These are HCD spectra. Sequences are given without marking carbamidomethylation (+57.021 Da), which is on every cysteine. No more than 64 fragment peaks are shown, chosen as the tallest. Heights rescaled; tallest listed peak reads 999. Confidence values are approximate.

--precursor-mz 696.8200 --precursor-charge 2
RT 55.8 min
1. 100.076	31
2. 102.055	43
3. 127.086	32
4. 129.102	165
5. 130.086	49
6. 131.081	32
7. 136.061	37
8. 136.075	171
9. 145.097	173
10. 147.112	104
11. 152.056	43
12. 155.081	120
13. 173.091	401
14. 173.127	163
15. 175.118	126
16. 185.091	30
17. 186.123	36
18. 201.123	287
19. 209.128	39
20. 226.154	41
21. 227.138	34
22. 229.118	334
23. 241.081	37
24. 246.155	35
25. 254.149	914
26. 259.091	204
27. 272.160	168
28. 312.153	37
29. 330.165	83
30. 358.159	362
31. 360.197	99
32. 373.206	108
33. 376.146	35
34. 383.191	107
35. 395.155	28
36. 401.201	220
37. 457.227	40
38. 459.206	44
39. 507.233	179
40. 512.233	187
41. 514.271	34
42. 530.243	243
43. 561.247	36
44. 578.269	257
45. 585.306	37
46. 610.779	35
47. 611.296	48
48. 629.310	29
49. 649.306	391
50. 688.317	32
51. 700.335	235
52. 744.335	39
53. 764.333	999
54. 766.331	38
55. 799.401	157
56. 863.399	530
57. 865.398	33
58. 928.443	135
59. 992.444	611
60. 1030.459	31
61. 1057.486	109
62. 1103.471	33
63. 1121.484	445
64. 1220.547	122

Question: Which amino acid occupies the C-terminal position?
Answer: Arginine, written R.

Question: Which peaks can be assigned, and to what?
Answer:
* 764.333 = y7+
* 254.149 = b3-H2O+
* 992.444 = y9+
* 863.399 = y8+
* 1121.484 = y10+
* 173.091 = b2+
* 649.306 = y6+
* 358.159 = VEE internal
* 229.118 = VE internal
* 201.123 = TV internal
* 578.269 = y5+
* 530.243 = b5+
* 700.335 = y7-CH4SO+
* 401.201 = b4+
* 259.091 = EE internal
* 512.233 = b5-H2O+
* 507.233 = y4+
* 145.097 = a2+
* 272.160 = b3+
* 173.127 = TV-CO internal
* 799.401 = y8-CH4SO+
* 928.443 = y9-CH4SO+
* 175.118 = y1+
* 1220.547 = y11+
* 155.081 = b2-H2O+
* 1057.486 = y10-CH4SO+
* 373.206 = a4+
* 383.191 = b4-H2O+
* 360.197 = y3+
* 330.165 = TVE internal
* 611.296 = b6-H2O+
* 459.206 = TVEE internal
* 102.055 = Imm-E
* 457.227 = VEEV internal
* 744.335 = b7+
* 312.153 = TVE-H2O internal
* 585.306 = y6-CH4SO+
* 241.081 = EE-H2O internal
* 561.247 = y10++
* 610.779 = y11++
* 246.155 = y2+
* 514.271 = y5-CH4SO+
* 1103.471 = y10-H2O+
* 629.310 = b6+

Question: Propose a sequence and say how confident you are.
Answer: ATVEEVDAAM[Oxidation]NAR (firm)